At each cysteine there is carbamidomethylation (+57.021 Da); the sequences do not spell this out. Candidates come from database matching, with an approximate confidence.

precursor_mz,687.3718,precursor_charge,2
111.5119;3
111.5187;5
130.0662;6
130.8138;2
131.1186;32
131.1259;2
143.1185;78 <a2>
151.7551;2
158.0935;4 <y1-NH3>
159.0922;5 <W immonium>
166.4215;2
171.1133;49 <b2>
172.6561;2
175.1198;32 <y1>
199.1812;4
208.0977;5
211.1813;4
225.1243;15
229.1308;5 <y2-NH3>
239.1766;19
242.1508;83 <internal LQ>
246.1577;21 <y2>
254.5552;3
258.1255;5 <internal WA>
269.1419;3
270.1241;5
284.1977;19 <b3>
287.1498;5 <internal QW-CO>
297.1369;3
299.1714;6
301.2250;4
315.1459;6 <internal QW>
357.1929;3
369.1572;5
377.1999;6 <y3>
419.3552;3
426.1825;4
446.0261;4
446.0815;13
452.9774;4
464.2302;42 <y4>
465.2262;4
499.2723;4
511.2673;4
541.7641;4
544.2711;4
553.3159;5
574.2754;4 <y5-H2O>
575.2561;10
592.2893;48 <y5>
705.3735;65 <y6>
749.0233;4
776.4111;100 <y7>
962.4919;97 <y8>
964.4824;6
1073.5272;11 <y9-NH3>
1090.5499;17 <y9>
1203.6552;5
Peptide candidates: {"GILQWAIQSMAR": "99%"}
Elemental formula: C61H100N18O16S
Intensity explained: 77%
Cleavages seen: 10 of 11
Source protein: Autoimmune regulator (AIRE, O43918)
Organism: Homo sapiens
Measured neutral mass: 1372.729 Da

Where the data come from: Sampled organism(s): Homo sapiens. Fragmentation: HCD.